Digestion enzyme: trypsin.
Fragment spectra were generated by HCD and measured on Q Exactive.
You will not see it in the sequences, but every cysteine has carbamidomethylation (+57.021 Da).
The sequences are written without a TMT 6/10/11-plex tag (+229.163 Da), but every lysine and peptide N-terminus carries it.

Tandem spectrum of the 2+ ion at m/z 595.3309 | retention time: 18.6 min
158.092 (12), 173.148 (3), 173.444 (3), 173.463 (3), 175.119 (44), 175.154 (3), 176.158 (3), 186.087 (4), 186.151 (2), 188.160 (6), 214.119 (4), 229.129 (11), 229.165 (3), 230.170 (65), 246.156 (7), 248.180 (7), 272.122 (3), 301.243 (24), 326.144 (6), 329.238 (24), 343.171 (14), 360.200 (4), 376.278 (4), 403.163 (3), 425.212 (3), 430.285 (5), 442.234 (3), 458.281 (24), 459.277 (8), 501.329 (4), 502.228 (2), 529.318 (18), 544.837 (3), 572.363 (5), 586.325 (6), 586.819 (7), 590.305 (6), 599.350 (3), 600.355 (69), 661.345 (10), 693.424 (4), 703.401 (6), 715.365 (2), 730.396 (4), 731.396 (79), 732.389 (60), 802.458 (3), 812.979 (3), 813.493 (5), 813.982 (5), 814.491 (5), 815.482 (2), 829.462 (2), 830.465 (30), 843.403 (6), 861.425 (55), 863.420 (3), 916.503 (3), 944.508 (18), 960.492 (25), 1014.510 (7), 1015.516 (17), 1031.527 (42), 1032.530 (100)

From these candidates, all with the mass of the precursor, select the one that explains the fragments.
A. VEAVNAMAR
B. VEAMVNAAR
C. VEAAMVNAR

C, namely VEAAMVNAR. Matching the b and y ions to the spectrum gives 9 for A, 9 for B and 14 for C.

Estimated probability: 99%
Peak assignments: 158.092 -> y1-NH3; 175.119 -> y1; 186.087 -> NA internal; 214.119 -> VN internal; 229.129 -> y2-NH3; 230.170 -> cleaved tag; 246.156 -> y2; 272.122 -> EAA internal; 301.243 -> a1; 329.238 -> b1; 343.171 -> y3-NH3; 360.200 -> y3; 403.163 -> EAAM internal; 430.285 -> a2; 458.281 -> b2; 529.318 -> b3; 572.363 -> a4; 586.325 -> parent-H2O++; 586.819 -> parent-NH3++; 590.305 -> y5; 600.355 -> b4; 661.345 -> y6; 703.401 -> a5; 731.396 -> b5; 732.389 -> y7; 830.465 -> b6; 861.425 -> y8; 944.508 -> b7